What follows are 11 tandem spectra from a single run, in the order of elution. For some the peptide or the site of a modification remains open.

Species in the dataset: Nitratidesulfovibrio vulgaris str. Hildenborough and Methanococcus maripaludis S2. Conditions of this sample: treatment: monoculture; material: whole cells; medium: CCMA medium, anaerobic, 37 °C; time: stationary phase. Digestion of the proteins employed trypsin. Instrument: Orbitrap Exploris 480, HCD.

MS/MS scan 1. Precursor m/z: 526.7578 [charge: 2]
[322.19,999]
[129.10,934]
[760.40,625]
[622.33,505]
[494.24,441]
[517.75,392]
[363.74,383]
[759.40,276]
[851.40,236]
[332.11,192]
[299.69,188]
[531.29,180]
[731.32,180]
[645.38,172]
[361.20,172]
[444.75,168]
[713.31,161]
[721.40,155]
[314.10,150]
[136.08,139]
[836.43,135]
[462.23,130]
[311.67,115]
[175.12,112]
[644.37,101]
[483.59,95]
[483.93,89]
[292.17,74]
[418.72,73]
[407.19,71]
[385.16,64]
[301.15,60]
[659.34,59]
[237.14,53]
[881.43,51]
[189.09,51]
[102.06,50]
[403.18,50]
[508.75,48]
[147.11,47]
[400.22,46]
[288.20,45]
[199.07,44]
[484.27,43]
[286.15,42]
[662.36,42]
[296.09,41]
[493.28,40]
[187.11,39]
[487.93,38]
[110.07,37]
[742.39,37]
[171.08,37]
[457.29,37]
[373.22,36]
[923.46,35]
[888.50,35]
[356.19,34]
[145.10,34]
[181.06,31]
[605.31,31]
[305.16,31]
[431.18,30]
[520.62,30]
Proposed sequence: ESDVKGDFR - very strong
Peak assignments: y1 +R = 175.12 | y2 +F = 322.19 | y4 +GD = 494.24 | y5 +K = 622.33 | y5²⁺ = 311.67 | y6 +V = 721.40 | y6²⁺ = 361.20 | y7 +D = 836.43 | y7²⁺ = 418.72 | y8 +S = 923.46 | y8²⁺ = 462.23 | b3 +ESD = 332.11 | b4 +V = 431.18 | b7 +KGD = 731.32 | y2-NH3 = 305.16 | y5-NH3 = 605.31 | b2-H2O = 199.07 | b3-H2O = 314.10 | b7-H2O = 713.31 | a1 = 102.06 | a2 = 189.09 | a4 = 403.18 | precursor-H2O²⁺ = 517.75 | int(KGD) = 301.15 | int(DVKG) = 400.22
Probably co-isolated: YKDIGTPTR, 2+, precursor 525.78. Ions: b2 = 292.17 | y3 = 373.22 | b3 = 407.19 | y5 = 531.29 | y6 = 644.37 | y7 = 759.40

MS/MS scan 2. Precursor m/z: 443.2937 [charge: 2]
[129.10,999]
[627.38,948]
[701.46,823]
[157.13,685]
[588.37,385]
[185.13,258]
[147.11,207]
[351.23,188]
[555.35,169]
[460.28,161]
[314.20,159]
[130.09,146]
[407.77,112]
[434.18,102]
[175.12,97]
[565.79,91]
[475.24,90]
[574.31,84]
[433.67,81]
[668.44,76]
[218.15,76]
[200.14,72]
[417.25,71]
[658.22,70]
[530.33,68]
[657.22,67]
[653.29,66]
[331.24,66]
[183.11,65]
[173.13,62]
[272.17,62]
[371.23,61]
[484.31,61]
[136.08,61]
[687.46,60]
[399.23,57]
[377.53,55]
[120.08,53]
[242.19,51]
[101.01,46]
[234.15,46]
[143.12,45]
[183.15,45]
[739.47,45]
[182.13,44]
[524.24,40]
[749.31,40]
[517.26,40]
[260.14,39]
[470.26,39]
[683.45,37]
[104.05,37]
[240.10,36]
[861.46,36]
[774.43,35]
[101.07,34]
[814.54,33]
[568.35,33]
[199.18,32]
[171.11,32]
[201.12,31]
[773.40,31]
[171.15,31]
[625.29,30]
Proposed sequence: AIIKEIAK - moderate; AILKEIAK - very weak
These differ only by I and L, which have the same mass.
Peak assignments (best match): y1 +K = 147.11 | y2 +A = 218.15 | y3 +I = 331.24 | y4 +E = 460.28 | y5 +K = 588.37 | y6 +I = 701.46 | y6²⁺ = 351.23 | y7 +I = 814.54 | y7²⁺ = 407.77 | b2 +AI = 185.13 | b5 +IKE = 555.35 | b6 +I = 668.44 | b7 +A = 739.47 | y1-H2O = 129.10 | y1-NH3 = 130.09 | y2-H2O = 200.14 | y2-NH3 = 201.12 | a2 = 157.13 | int(IK) = 242.19 | int(IKE) = 371.23 | int(IIKE) = 484.31

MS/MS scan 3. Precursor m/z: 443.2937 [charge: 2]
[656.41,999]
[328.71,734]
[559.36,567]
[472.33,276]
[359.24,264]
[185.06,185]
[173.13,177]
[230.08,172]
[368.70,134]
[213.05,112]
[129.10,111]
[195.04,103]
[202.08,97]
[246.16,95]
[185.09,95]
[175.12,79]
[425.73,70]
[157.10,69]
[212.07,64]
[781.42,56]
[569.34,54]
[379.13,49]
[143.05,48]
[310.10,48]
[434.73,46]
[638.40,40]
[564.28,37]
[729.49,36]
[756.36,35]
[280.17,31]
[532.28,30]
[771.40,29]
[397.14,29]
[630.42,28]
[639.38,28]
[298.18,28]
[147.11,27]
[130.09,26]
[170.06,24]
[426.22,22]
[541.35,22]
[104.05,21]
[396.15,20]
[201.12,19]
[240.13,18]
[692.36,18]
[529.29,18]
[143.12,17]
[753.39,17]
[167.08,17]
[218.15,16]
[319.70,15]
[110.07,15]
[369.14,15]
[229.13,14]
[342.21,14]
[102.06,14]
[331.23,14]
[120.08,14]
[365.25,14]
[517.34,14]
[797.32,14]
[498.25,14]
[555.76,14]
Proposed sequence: GVVLEIKK - strong
Peak assignments: y1 +K = 147.11 | y4 +EIK = 517.34 | y5 +L = 630.42 | y6 +V = 729.49 | y6²⁺ = 365.25 | b2 +GV = 157.10 | y1-NH3 = 130.09 | a2 = 129.10 | imm(E) = 102.06

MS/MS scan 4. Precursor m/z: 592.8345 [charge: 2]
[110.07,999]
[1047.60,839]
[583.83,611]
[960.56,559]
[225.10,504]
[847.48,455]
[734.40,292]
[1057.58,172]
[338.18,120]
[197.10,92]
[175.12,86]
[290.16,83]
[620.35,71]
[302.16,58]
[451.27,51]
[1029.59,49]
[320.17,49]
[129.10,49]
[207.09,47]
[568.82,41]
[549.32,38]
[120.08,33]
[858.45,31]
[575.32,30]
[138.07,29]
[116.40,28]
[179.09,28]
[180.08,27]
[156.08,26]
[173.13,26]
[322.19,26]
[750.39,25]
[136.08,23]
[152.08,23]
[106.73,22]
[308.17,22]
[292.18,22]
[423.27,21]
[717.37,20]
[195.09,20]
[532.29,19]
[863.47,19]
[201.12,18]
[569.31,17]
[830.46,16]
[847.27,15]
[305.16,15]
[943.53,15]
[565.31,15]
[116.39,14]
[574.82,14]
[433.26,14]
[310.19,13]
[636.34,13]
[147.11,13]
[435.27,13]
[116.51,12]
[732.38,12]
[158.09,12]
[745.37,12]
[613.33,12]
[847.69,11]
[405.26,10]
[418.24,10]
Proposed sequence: HSIINANLFR - very strong
Peak assignments: y1 +R = 175.12 | y2 +F = 322.19 | y3 +L = 435.27 | y4 +N = 549.32 | y5 +A = 620.35 | y6 +N = 734.40 | y7 +I = 847.48 | y8 +I = 960.56 | y9 +S = 1047.60 | b2 +HS = 225.10 | b3 +I = 338.18 | b4 +I = 451.27 | b5 +N = 565.31 | b6 +A = 636.34 | b7 +N = 750.39 | b8 +L = 863.47 | y1-NH3 = 158.09 | y2-NH3 = 305.16 | y3-NH3 = 418.24 | y4-NH3 = 532.29 | y6-NH3 = 717.37 | y7-NH3 = 830.46 | y8-NH3 = 943.53 | y9-H2O = 1029.59 | b2-H2O = 207.09 | b3-H2O = 320.17 | b4-H2O = 433.26 | b7-H2O = 732.38 | a2 = 197.10 | a3 = 310.19 | a4 = 423.27 | precursor-H2O²⁺ = 583.83 | int(SI-CO) = 173.13 | int(SI) = 201.12 | imm(H) = 110.07 | imm(F) = 120.08

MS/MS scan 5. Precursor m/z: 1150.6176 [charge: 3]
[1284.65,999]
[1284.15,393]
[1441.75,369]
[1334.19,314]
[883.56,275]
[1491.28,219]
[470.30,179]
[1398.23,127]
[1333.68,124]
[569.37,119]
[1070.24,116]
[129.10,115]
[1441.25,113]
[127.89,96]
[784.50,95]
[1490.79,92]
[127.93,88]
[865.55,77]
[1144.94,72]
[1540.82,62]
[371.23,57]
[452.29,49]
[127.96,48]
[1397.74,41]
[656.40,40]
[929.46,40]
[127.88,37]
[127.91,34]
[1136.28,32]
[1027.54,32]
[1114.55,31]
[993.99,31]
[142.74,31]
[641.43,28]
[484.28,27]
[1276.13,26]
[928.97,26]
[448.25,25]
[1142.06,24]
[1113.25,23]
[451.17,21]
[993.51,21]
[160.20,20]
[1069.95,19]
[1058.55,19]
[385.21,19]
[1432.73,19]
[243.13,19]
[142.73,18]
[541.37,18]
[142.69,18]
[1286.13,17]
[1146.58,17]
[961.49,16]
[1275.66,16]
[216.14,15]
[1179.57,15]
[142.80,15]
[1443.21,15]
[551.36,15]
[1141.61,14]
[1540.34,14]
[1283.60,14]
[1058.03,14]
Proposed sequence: IEKVVSKVPLEIEEGNNMRPELTPAVETTAR - strong
Peak assignments: y4 = 448.25 | y17²⁺ = 928.97 | y18²⁺ +E = 993.51 | y19²⁺ +E = 1058.03 | y20²⁺ +I = 1114.55 | y23²⁺ +PLE = 1284.15 | y24²⁺ +V = 1333.68 | y25²⁺ +K = 1397.74 | y26²⁺ +S = 1441.25 | y27²⁺ +V = 1490.79 | y28²⁺ +V = 1540.34 | b2 +IE = 243.13 | b3 +K = 371.23 | b4 +V = 470.30 | b5 +V = 569.37 | b6 +S = 656.40 | b7 +K = 784.50 | b8 +V = 883.56 | y26-NH3²⁺ = 1432.73 | b4-H2O = 452.29 | b5-H2O = 551.36 | b8-H2O = 865.55 | a5 = 541.37 | precursor-NH3³⁺ = 1144.94 | y17²⁺ M+1 = 929.46 | y23²⁺ M+1 = 1284.65 | y24²⁺ M+1 = 1334.19 | y26²⁺ M+1 = 1441.75 | y27²⁺ M+1 = 1491.28

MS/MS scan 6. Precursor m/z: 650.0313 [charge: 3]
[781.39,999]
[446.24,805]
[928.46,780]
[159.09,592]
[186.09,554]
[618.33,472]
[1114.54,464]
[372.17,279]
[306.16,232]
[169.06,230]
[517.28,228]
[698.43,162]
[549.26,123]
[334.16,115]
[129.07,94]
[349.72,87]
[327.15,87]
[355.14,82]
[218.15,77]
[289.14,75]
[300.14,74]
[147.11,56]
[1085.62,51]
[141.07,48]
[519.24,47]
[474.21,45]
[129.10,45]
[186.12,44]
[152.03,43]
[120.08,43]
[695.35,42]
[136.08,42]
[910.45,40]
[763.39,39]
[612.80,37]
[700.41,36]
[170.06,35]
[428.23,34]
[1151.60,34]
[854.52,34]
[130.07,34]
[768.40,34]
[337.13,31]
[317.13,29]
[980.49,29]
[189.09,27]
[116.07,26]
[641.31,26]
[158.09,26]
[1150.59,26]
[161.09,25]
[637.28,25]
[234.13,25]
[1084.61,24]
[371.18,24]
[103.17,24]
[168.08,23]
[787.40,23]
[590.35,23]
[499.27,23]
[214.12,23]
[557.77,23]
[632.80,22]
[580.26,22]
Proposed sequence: (-17.03)-QGIPLYNPDIGVPLGQRK - strong
Peak assignments: y1 +K = 147.11 | y6 = 698.43 | y6²⁺ = 349.72 | y8 +GV = 854.52 | y11²⁺ +PDI = 590.35 | b2 +(-17.03)-QG = 169.06 | y1-H2O = 129.10 | b2-NH3 = 152.03 | a2 = 141.07 | imm(Y) = 136.08
Probably co-isolated: GQWFYTAPMAK, 2+, precursor 650.32. Ions: b2 = 186.09 | y2 = 218.15 | b3 = 372.17 | y4 = 446.24 | y5 = 517.28 | b4 = 519.24 | y6 = 618.33 | y7 = 781.39 | y8 = 928.46 | y9 = 1114.54

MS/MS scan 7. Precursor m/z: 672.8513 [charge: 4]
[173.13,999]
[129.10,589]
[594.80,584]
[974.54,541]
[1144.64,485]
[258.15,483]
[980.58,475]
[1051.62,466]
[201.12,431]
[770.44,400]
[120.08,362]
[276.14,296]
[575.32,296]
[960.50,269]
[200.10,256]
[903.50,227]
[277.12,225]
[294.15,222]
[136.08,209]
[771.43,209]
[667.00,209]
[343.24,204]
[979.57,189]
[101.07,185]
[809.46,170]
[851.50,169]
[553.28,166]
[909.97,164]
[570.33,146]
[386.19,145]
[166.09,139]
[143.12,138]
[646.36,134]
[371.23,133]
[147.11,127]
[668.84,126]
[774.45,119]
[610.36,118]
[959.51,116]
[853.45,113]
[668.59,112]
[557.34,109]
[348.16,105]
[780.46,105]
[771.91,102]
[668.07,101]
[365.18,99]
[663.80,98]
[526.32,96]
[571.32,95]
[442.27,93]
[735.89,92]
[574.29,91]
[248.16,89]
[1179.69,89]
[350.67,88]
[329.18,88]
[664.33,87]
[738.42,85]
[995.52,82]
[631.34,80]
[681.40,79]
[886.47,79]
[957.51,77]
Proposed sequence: KEGTHFAVNYALDYLKEKGFETK - strong
Peak assignments: y1 +K = 147.11 | y2 +T = 248.16 | y12²⁺ = 735.89 | y13²⁺ +A = 771.43 | y15²⁺ +NY = 909.97 | y16²⁺ +V = 959.51 | b2 +KE = 258.15 | b5 +GTH = 553.28 | b6²⁺ +F = 350.67 | b7²⁺ +A = 386.19 | b10²⁺ +VNY = 574.29 | y1-H2O = 129.10 | precursor-NH3⁴⁺ = 668.59 | imm(F) = 120.08 | imm(Y) = 136.08 | precursor-NH3⁴⁺ M+1 = 668.84

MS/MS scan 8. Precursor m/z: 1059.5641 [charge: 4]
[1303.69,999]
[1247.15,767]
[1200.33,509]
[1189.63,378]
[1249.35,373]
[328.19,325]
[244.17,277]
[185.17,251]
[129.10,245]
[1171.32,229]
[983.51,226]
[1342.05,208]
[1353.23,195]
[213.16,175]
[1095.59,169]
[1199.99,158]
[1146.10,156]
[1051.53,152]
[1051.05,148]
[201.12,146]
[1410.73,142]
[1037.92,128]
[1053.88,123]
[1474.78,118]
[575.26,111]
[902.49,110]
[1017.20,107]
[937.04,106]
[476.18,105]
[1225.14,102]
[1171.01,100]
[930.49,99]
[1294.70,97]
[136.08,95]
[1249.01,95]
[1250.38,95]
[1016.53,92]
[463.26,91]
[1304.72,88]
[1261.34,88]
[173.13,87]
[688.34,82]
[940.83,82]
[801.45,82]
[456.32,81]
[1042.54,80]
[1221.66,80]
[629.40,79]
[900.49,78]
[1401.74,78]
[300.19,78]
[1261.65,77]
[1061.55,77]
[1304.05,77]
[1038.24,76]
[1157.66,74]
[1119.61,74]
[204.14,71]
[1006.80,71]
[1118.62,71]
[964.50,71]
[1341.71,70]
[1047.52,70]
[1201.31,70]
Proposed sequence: VLDYFSGTELQNYFEKLKNNGIKPIHKPQYVDVLPK - weak
Peak assignments: y2 +PK = 244.17 | y4 +VL = 456.32 | y31³⁺ = 1199.99 | y32³⁺ +F = 1249.01 | y34³⁺ +DY = 1341.71 | b2 +VL = 213.16 | b3 +D = 328.19 | b26³⁺ = 1017.20 | y1-H2O = 129.10 | a2 = 185.17 | a3 = 300.19 | imm(Y) = 136.08 | y31³⁺ M+1 = 1200.33 | y32³⁺ M+1 = 1249.35 | y34³⁺ M+1 = 1342.05

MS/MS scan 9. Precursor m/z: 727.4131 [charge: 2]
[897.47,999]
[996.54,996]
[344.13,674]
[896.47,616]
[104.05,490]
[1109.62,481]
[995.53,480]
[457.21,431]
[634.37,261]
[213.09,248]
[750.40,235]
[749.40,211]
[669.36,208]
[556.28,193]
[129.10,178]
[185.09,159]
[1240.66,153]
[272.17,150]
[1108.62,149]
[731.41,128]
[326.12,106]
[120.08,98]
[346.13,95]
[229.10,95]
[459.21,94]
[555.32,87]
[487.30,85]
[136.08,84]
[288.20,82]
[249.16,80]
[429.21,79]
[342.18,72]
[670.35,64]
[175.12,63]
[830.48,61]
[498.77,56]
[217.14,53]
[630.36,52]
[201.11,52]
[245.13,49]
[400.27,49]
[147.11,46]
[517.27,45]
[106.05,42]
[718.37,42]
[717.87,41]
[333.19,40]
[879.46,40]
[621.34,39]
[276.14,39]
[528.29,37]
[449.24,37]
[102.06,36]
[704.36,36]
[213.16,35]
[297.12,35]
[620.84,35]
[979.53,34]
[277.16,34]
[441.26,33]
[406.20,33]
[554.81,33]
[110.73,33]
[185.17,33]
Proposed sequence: YLELKDIFVWK - weak
Peak assignments: y1 +K = 147.11 | y2 +W = 333.19 | b2 +YL = 277.16 | b3 +E = 406.20 | y1-H2O = 129.10 | b5-NH3 = 630.36 | a2 = 249.16 | imm(E) = 102.06 | imm(F) = 120.08 | imm(Y) = 136.08

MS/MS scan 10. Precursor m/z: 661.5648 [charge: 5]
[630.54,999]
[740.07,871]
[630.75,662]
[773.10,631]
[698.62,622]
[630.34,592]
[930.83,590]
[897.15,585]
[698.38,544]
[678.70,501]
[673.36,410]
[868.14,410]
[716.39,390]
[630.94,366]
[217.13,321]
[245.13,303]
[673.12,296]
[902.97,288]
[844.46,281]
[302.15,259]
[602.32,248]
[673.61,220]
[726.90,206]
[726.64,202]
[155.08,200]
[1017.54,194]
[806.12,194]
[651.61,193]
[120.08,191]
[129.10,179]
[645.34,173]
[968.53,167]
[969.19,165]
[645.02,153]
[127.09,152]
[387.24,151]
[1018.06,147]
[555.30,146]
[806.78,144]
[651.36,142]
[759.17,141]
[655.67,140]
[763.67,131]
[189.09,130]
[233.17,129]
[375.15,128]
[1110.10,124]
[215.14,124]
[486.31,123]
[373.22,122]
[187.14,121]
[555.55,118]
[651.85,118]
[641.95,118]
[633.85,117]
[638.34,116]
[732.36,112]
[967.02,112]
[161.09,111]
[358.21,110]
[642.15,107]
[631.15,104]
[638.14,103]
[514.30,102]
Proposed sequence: VGPFLTSADVVAITKGDIISQAEREVFRER - strong
Peak assignments: y15²⁺ = 902.97 | y15³⁺ = 602.32 | y16²⁺ +K = 967.02 | y16³⁺ = 645.02 | y17²⁺ +T = 1017.54 | y17³⁺ = 678.70 | y18³⁺ +I = 716.39 | y19³⁺ +A = 740.07 | y20³⁺ +V = 773.10 | y21³⁺ +V = 806.12 | y22³⁺ +D = 844.46 | y23³⁺ +A = 868.14 | y24³⁺ +S = 897.15 | y25³⁺ +T = 930.83 | y26³⁺ +L = 968.53 | y28⁵⁺ +PF = 630.34 | b5 = 514.30 | a2 = 129.10 | a5 = 486.31 | int(GPF) = 302.15 | int(PFL) = 358.21 | int(TSAD) = 375.15 | imm(F) = 120.08 | y28⁵⁺ M+1 = 630.54 | y28⁵⁺ M+2 = 630.75 | y28⁵⁺ M+3 = 630.94

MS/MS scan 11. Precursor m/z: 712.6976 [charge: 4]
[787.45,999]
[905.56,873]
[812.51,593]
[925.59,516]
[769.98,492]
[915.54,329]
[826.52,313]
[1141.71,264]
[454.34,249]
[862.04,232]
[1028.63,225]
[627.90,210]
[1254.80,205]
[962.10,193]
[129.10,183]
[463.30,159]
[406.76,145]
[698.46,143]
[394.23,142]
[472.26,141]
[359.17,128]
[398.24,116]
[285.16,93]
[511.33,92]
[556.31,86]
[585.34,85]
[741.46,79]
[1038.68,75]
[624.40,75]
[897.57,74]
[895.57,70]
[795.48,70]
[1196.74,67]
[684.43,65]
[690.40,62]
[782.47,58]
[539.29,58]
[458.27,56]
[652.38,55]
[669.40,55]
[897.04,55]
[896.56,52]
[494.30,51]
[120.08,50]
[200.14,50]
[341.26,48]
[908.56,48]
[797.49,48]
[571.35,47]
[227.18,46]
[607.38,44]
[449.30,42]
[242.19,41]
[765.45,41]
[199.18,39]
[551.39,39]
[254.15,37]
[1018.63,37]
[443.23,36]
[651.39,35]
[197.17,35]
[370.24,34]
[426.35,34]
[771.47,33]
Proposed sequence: KIVLPFNLISAIGNIILIKPPITGRF - very strong
Peak assignments: y6 = 690.40 | y7 +P = 787.45 | y7²⁺ = 394.23 | y8 +K = 915.54 | y8²⁺ = 458.27 | y9 +I = 1028.63 | y10 +L = 1141.71 | y10²⁺ = 571.35 | y11 +I = 1254.80 | y11²⁺ = 627.90 | y13²⁺ +NI = 741.46 | y14²⁺ +G = 769.98 | y15²⁺ +I = 826.52 | y16²⁺ +A = 862.04 | y17²⁺ +S = 905.56 | y18²⁺ +I = 962.10 | y19²⁺ +L = 1018.63 | b2 +KI = 242.19 | b3 +V = 341.26 | b4 +L = 454.34 | b5 +P = 551.39 | b6 +F = 698.46 | b7 +N = 812.51 | b7²⁺ = 406.76 | b8 +L = 925.59 | b8²⁺ = 463.30 | b9 +I = 1038.68 | b11 +SA = 1196.74 | b15²⁺ = 797.49 | y17-NH3²⁺ = 897.04 | b7-NH3 = 795.48 | b7-NH3²⁺ = 398.24 | b8-NH3 = 908.56 | b9-NH3²⁺ = 511.33 | a4 = 426.35 | int(LI-CO) = 199.18 | int(LI) = 227.18 | int(IGN) = 285.16 | int(PFN) = 359.17 | int(LPFN) = 472.26 | int(PFNLI) = 585.34 | imm(F) = 120.08